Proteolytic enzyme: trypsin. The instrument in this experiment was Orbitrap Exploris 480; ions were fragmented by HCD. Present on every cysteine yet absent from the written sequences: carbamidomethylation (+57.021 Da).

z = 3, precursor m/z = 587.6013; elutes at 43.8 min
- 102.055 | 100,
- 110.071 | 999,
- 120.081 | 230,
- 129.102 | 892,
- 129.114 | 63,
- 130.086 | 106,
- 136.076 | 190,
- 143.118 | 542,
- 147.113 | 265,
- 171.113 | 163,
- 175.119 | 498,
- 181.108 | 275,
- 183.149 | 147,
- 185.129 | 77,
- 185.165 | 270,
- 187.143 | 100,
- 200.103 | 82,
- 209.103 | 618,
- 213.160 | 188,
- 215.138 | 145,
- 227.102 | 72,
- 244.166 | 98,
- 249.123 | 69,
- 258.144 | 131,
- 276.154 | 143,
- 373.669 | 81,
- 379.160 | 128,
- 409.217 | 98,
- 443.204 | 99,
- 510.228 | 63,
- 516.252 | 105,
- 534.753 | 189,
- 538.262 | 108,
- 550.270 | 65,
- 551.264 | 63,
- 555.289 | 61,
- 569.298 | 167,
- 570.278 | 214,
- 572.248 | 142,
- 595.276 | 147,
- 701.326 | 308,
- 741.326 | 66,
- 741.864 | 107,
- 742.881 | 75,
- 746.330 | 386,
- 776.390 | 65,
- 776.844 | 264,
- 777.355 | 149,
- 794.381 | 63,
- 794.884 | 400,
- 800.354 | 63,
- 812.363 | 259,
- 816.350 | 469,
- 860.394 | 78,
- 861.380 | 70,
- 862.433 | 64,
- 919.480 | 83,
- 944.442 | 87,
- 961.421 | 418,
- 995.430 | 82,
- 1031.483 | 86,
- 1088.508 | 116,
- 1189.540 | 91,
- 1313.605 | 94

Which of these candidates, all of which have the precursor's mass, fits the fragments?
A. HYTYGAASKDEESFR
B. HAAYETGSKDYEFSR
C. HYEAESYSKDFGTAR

B

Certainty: high
Matched peaks:
mz,ion
102.055,imm. E
110.071,imm. H
120.081,imm. F
129.114,imm. R
136.076,imm. Y
175.119,y1
181.108,a2
209.103,b2
409.217,y3
443.204,b4
516.252,y8++
538.262,y4
572.248,b5
595.276,y10++
701.326,y5
741.326,y12++
776.844,y13++
812.363,y14++
816.350,y6
944.442,y7
1031.483,y8
1088.508,y9
1189.540,y10